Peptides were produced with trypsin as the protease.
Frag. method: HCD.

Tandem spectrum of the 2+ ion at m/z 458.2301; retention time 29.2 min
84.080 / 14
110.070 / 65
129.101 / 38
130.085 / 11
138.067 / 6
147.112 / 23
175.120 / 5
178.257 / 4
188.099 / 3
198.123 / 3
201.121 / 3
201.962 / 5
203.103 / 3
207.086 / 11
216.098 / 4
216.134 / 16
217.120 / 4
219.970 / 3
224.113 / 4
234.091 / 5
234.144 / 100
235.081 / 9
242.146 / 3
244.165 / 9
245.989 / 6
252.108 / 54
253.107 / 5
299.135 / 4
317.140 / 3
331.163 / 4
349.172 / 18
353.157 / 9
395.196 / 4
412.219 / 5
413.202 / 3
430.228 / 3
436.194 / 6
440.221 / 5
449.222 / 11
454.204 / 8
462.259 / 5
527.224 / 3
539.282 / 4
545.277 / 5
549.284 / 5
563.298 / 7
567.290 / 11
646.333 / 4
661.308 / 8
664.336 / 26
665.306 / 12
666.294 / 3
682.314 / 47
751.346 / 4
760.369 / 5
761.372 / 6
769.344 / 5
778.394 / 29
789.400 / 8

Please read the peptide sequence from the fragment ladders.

Taking the precursor at m/z 458.2301 with its charge of 2+, we get a neutral mass of 914.446 Da.

From the C-terminus, the y series, with water plus one proton (19.018) as its origin:
y1 147.112: +128.094 = K
y2 234.144: +87.032 = S
y3 349.172: +115.028 = D
y4 462.259: +113.087 = L/I
y5 563.298: +101.039 = T
y7 778.394: +215.096 = possibly N + T, or Q + S
What remains between the final y ion and the whole peptide (MH+)? 137.06 = H

Start at 1.007 (a proton) and follow the b series from the N-terminus:
b2 252.108: +251.101 = possibly H + N
b3 353.157: +101.049 = T
b4 454.204: +101.047 = T
b5 567.290: +113.086 = L/I
b6 682.314: +115.024 = D
b7 769.344: +87.030 = S
From the last b ion to the whole peptide (MH+, less water): 128.10 = K

Joining the ladders at b 252.108 and y 778.394: 114.04 = N

The assignment is HNTTIDSK, and calculation gives its mass as 914.446 Da. The ladders do not distinguish L from I.

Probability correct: 99%
Matched peaks: 84.080 (K-NH3 immonium) | 110.070 (H immonium) | 129.101 (y1-H2O) | 130.085 (y1-NH3) | 147.112 (y1) | 203.103 (TT internal) | 216.098 (NT internal) | 216.134 (y2-H2O) | 217.120 (y2-NH3) | 224.113 (a2) | 234.144 (y2) | 235.081 (b2-NH3) | 252.108 (b2) | 331.163 (y3-H2O) | 349.172 (y3) | 353.157 (b3) | 430.228 (NTTI internal) | 436.194 (b4-H2O) | 449.222 (precursor-H2O++) | 454.204 (b4) | 462.259 (y4) | 549.284 (b5-H2O) | 563.298 (y5) | 567.290 (b5) | 646.333 (y6-H2O) | 682.314 (b6) | 751.346 (b7-H2O) | 761.372 (y7-NH3) | 769.344 (b7) | 778.394 (y7)